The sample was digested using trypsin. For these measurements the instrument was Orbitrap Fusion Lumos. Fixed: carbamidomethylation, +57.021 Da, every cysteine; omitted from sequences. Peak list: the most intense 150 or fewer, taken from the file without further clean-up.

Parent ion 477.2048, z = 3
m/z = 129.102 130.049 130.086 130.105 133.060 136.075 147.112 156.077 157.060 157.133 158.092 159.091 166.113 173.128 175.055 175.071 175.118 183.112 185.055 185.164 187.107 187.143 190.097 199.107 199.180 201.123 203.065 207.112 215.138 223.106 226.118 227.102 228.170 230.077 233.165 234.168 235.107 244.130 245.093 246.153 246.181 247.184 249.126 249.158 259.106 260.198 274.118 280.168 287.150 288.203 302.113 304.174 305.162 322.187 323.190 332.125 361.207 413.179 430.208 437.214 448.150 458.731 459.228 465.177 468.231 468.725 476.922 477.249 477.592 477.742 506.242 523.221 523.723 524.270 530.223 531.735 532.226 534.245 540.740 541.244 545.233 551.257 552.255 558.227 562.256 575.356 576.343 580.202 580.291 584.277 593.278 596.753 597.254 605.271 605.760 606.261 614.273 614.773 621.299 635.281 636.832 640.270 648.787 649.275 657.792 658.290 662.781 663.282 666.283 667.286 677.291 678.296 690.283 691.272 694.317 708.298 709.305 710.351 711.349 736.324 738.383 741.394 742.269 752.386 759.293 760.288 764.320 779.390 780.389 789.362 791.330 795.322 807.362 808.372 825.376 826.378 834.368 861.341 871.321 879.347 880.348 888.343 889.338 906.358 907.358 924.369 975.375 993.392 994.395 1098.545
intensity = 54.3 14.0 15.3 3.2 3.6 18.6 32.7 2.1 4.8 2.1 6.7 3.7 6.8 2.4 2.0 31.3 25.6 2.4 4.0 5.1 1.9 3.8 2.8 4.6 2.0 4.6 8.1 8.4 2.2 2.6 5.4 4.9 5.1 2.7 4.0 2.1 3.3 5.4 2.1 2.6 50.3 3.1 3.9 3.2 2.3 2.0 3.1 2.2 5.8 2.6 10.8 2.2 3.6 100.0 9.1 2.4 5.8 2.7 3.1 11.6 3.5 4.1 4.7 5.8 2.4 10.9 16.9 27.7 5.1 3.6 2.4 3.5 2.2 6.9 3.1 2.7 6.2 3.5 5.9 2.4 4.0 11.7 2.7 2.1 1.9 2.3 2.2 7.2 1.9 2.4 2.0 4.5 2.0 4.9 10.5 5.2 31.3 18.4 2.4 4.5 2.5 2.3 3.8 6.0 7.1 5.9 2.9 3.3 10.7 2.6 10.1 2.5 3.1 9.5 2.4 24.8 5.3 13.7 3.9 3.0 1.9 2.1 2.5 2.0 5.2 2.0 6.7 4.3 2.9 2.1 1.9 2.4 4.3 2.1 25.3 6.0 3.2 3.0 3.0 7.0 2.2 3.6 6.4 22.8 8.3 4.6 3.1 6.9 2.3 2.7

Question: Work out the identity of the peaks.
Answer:
158.092 y1-NH3
175.071 a2
175.118 y1
185.055 b2-H2O
203.065 b2
207.112 int SF-CO
230.077 int DN
235.107 int SF
304.174 y2-H2O
305.162 y2-NH3
322.187 y2
323.190 y2 M+1
332.125 b3-H2O
437.214 y3
530.223 int REED
531.735 y8-H2O 2+
532.226 y8-NH3 2+
540.740 y8 2+
541.244 y8 2+ M+1
551.257 y4
552.255 y4 M+1
605.271 y9-H2O 2+
605.760 y9-NH3 2+
606.261 y9-NH3 2+ M+1
614.273 y9 2+
614.773 y9 2+ M+1
635.281 b5
648.787 y10-H2O 2+
649.275 y10-NH3 2+
657.792 y10 2+
658.290 y10 2+ M+1
666.283 y5
667.286 y5 M+1
736.324 a6
764.320 b6
795.322 y6
861.341 b7-H2O
879.347 b7
880.348 b7 M+1
906.358 y7-H2O
907.358 y7-H2O M+1
924.369 y7
975.375 b8-H2O
993.392 b8
994.395 b8 M+1

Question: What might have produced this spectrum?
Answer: DSFREEDNDFR
Certainty: very high, 99%
Close rivals: -
Likely also present: KDWYDVK [z=2] - y1 147.112, b2 244.130, y2 246.181, y3 361.207, b3 430.208, y4 524.270, b5 708.298, y5 710.351, b6 807.362, y6 825.376